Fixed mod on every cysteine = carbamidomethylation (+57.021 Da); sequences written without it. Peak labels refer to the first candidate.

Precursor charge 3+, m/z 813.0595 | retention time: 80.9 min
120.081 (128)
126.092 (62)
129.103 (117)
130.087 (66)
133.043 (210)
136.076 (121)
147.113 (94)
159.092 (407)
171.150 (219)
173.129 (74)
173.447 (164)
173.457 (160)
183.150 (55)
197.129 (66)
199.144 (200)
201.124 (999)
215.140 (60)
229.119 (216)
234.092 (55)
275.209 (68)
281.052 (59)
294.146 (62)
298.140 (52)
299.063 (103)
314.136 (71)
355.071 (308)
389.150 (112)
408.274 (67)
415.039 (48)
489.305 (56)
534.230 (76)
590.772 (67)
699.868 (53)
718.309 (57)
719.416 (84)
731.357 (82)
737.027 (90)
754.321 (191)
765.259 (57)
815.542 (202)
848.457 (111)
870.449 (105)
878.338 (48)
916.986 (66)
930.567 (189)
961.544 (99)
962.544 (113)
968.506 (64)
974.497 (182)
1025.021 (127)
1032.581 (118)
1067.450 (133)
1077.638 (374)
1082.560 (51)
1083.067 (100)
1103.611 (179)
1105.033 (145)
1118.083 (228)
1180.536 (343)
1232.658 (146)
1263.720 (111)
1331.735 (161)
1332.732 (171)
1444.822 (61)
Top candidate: no confident match
Neutral mass: 2436.157 Da

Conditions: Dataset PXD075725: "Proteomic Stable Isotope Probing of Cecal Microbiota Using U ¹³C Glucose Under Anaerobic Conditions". The sample: organism: mouse cecal microbiota; treatment: 100% U-13C glucose labelling; medium: deoxygenated M9 medium with 0.3 g/L sodium thioglycolate; setting: anaerobic incubation. The digesting enzyme was trypsin. MS/MS on Orbitrap Fusion Lumos, fragmentation by HCD.